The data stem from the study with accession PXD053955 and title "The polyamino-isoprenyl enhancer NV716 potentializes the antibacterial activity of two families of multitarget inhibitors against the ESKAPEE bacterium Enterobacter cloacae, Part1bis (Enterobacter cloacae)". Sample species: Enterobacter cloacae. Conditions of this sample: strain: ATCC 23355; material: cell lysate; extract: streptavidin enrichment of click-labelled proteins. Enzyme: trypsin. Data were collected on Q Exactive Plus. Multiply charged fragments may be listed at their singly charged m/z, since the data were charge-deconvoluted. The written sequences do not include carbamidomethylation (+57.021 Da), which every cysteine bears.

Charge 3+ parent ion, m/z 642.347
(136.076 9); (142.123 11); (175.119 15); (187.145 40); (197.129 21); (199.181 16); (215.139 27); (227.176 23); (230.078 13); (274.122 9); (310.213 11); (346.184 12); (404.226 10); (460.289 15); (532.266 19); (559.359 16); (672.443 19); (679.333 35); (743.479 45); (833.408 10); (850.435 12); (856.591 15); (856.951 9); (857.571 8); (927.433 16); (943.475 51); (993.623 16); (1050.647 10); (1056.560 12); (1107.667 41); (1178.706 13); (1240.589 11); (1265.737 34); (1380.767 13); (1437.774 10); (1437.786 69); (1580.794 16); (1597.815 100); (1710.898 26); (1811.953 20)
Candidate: LTLCGDSAGGHLALVTALR
Assignment confidence: 0.50
Also possible: ITLCGDSAGGHLALVTALR, 0.50
Observed mass: 1924.019 Da
Labelled peaks, taking the likeliest candidate:
- y1, 175.119
- a2, 187.145
- b2-H2O, 197.129
- b2, 215.139
- internal LC, 274.122
- b3-H2O, 310.213
- y4, 460.289
- y5, 559.359
- y6, 672.443
- y7, 743.479
- y9, 993.623
- y10, 1050.647
- y11, 1107.667
- y12, 1178.706
- y13, 1265.737
- y14, 1380.767
- y15, 1437.786
- y16-NH3, 1580.794
- y16, 1597.815
- y17, 1710.898
- y18, 1811.953